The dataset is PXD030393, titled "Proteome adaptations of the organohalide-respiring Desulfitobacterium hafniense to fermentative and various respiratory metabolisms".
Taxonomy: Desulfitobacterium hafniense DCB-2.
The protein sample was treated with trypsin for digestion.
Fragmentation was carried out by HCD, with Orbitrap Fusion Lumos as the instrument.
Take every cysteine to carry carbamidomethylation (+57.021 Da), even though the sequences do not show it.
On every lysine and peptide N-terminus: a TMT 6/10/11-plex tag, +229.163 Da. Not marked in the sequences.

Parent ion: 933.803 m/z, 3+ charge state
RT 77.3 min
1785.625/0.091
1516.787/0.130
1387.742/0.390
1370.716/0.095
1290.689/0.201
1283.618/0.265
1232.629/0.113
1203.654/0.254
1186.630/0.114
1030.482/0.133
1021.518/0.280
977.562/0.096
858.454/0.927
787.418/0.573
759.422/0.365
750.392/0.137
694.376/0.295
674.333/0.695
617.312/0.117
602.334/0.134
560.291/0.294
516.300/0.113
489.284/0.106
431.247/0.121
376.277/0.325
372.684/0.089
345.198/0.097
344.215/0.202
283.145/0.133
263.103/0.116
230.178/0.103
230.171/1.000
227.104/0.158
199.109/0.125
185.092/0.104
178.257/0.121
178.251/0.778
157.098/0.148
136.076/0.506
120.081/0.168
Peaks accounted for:
* 376.277 = y1
* 977.562 = y6
* 489.284 = y6^2
* 1203.654 = y8
* 602.334 = y8^2
* 1290.689 = y9
* 1387.742 = y10
* 694.376 = y10^2
* 1516.787 = y11
* 344.215 = b1
* 431.247 = b2
* 560.291 = b3
* 617.312 = b4
* 674.333 = b5
* 787.418 = b6
* 858.454 = b7
* 1021.518 = b8
* 1283.618 = b10
* 1186.630 = y8-NH3
* 1370.716 = y10-NH3
* 759.422 = a6
* 157.098 = PS-CO internal
* 185.092 = PS internal
* 199.109 = EP-CO internal
* 227.104 = EP internal
* 263.103 = FD internal
* 120.081 = F immonium
* 136.076 = Y immonium
* 230.171 = cleaved tag
Match: NSEGGLAYFDEPSPEQESTRK (high, 99%)
Modified residues: only the fixed ones; Formula: C115[13C]8H189N29[15N]2O43; Monoisotopic mass: 2798.3765 Da; Explained intensity: 81%; Bond coverage: 14 of 20; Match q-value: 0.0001; From protein: Acetyl-coenzyme A carboxylase carboxyl transferase subunit beta (accD, B8FTK7); Protein positions: 22-42; Organism: Desulfitobacterium hafniense; Precursor neutral mass: 2798.387 Da; Residues whose order the peaks leave open: F9-D10, P14-E15, Q16-R20